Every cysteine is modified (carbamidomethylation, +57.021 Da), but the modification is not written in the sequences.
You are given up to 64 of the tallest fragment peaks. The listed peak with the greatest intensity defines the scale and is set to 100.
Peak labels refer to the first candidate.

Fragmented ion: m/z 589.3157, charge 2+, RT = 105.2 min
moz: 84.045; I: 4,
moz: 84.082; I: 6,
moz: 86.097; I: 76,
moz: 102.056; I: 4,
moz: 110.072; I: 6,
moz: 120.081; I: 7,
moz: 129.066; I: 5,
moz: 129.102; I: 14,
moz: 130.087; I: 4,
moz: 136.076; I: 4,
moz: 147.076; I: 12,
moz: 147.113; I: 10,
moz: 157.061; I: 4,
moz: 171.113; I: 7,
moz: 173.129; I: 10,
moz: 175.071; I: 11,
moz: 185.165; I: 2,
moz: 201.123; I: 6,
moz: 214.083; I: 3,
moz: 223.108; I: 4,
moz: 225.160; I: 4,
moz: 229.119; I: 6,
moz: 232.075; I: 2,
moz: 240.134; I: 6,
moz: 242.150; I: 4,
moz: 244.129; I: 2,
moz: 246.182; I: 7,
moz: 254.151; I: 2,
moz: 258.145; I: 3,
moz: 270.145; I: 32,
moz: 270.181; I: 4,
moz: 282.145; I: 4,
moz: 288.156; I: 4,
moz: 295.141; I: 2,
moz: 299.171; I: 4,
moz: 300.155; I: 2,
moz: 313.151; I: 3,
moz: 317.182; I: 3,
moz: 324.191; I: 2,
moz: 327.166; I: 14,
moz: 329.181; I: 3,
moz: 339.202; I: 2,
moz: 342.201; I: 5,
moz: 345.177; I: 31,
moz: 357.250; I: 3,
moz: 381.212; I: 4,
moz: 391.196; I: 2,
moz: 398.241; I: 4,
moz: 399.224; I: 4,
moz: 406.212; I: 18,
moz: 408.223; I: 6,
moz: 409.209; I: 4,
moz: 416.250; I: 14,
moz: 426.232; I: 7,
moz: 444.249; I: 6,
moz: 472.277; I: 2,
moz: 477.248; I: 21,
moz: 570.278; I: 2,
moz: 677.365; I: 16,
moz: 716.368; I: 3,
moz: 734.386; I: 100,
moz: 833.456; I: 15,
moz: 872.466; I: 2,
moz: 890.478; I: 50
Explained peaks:
| m/z | ion |
|---|---|
| 147.113 | y1 +K |
| 246.182 | y2 +V |
| 406.212 | y3 +C |
| 477.248 | y4 +A |
| 677.365 | y6 +SL |
| 734.386 | y7 +G |
| 833.456 | y8 +V |
| 890.478 | y9 +G |
| 175.071 | b2 +SS |
| 288.156 | b3 +L |
| 345.177 | b4 +G |
| 444.249 | b5 +V |
| 129.102 | y1-H2O |
| 130.087 | y1-NH3 |
| 408.223 | y8-H2O^2 |
| 872.466 | y9-H2O |
| 157.061 | b2-H2O |
| 270.145 | b3-H2O |
| 327.166 | b4-H2O |
| 426.232 | b5-H2O |
| 147.076 | a2 |
| 317.182 | a4 |
| 416.250 | a5 |
| 171.113 | int. LG |
| 173.129 | int. SL-CO |
| 201.123 | int. SL |
| 232.075 | int. AC |
| 240.134 | int. SLG-H2O |
| 244.129 | int. VGS |
| 258.145 | int. SLG |
| 270.181 | int. LGV |
| 329.181 | int. GSLA |
| 84.082 | Imm-K-NH3 |
| 86.097 | Imm-L/I |
Call: SSLGVGSLACVK (firm)
Mods: only the fixed ones; Chemical formula: C49H88N14O17S; Error: -0.3 ppm; Matched intensity: 83%; Bonds covered: 9 of 11; Taxon: Helicobacter pylori; Precursor neutral mass: 1176.617 Da; Stretches of unproven order: S7-L8

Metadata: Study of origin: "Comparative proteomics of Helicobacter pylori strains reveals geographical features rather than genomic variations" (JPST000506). Conditions of this sample: organism: Helicobacter pylori. The peptides result from digestion with trypsin.